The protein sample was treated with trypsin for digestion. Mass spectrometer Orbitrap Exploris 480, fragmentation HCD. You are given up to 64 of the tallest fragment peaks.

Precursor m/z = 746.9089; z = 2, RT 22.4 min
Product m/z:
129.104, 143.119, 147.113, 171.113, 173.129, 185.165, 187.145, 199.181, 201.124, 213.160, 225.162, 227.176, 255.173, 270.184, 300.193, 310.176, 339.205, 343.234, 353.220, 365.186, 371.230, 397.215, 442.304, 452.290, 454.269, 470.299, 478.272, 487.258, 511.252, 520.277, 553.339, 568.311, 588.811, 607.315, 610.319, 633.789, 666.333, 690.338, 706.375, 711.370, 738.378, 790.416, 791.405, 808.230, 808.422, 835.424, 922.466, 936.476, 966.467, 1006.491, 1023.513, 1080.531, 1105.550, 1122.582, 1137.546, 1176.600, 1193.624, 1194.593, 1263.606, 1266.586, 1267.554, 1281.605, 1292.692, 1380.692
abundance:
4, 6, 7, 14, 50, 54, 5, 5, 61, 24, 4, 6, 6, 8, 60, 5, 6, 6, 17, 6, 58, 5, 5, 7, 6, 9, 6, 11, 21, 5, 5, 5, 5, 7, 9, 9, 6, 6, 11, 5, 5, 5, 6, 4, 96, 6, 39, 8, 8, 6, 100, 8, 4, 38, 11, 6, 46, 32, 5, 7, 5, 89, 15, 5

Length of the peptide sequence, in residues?
The peptide has 14 residues.

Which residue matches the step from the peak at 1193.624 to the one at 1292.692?
For a gap of 99.068, the match is valine (V), with residue mass 99.068.

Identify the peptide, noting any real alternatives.
1. SIVAVTNPTVNSYK, secure

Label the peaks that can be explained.
147.113 is y1, 310.176 is y2, 511.252 is y4, 610.319 is y5, 711.370 is y6, 808.422 is y7, 922.466 is y8, 1023.513 is y9, 1122.582 is y10, 1193.624 is y11, 1292.692 is y12, 201.124 is b2, 300.193 is b3, 371.230 is b4, 470.299 is b5, 129.104 is y1-18, 790.416 is y7-18, 1006.491 is y9-17, 1105.550 is y10-17, 1176.600 is y11-17, 353.220 is b4-18, 452.290 is b5-18, 553.339 is b6-18, 173.129 is a2, 343.234 is a4, 442.304 is a5, 143.119 is int. VA-28, 171.113 is int. VA, 270.184 is int. VAV
Probably mixed in: IVSGGGSTEVELSMK, 2+, precursor 747.38. Ions: 213.160 is b2, 365.186 is y3, 478.272 is y4, 607.315 is y5, 835.424 is y7, 936.476 is y8, 1080.531 is y10, 1137.546 is y11, 1281.605 is y13